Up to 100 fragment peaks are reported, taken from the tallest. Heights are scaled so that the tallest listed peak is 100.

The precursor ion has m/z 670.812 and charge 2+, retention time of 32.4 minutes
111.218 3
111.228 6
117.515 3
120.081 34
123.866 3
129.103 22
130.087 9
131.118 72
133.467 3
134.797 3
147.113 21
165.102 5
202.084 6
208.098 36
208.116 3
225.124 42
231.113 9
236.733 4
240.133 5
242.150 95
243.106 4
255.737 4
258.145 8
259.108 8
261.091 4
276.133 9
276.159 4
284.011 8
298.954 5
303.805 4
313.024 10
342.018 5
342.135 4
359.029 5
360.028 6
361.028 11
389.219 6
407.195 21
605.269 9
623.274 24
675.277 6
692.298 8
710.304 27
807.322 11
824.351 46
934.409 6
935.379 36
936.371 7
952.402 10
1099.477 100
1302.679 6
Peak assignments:
ion	m/z
imm F	120.081
y1-H2O	129.103
y1-NH3	130.087
y1	147.113
int NS	202.084
b2-NH3	225.124
b2	242.150
y2-H2O	258.145
int EM	261.091
int QF	276.133
y2	276.159
b3	389.219
y3	407.195
y5-H2O	605.269
y5	623.274
y6-H2O	692.298
y6	710.304
y7-NH3	807.322
y7	824.351
b8	934.409
y8-NH3	935.379
y8	952.402
y9	1099.477
Leading candidate: LQFQNSSEMEK
ID confidence: confident, 99%
Backbone bonds with an ion: 8 of 10; From protein: C-type lectin domain family 12 member A (CLEC12A, Q5QGZ9); Position in protein: 10-20; Protein's organism: Homo sapiens; Observed mass: 1339.609 Da; Stretches of unproven order: L1-Q2, S7-E8

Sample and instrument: Taxonomy: Homo sapiens. Note that fragmentation was by HCD.